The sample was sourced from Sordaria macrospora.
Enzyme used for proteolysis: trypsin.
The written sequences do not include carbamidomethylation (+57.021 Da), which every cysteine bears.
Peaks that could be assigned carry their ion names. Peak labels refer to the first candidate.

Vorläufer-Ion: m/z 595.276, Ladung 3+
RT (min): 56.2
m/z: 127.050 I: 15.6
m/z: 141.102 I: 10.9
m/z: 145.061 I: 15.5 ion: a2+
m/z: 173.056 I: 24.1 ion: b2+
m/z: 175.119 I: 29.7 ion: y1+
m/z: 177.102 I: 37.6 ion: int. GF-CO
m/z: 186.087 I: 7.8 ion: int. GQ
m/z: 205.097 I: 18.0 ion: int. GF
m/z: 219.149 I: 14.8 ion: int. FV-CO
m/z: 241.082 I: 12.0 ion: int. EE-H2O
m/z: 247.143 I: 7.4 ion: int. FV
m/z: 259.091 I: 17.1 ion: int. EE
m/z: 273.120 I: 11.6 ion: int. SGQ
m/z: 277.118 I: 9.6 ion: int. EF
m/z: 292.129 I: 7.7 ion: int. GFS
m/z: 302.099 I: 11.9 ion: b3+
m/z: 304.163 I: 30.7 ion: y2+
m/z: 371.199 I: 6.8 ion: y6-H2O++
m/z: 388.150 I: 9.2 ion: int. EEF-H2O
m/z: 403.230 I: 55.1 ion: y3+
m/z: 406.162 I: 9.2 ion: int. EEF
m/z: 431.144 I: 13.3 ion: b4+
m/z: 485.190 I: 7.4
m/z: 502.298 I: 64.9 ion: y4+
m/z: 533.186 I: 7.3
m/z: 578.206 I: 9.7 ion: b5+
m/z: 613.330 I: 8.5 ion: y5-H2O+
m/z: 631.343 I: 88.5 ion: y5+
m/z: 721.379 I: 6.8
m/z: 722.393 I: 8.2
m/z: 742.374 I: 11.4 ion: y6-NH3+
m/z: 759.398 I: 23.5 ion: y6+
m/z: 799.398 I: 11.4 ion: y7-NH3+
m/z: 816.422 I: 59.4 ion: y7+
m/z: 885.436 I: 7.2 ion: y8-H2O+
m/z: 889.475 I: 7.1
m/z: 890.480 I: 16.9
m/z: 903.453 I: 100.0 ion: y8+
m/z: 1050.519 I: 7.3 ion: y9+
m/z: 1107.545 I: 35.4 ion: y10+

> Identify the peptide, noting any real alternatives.
GDEEFVGFSGQEVVER (very strong, 99%)

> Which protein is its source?
Glutamine synthetase (SMACR_07837, A0A8S8ZSJ5), residues 857 to 872.

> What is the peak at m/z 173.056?
Peak m/z 173.056 -> b2+: the first 2 residues (GD), charge 1+.

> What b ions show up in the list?
b2, b3, b4 and b5.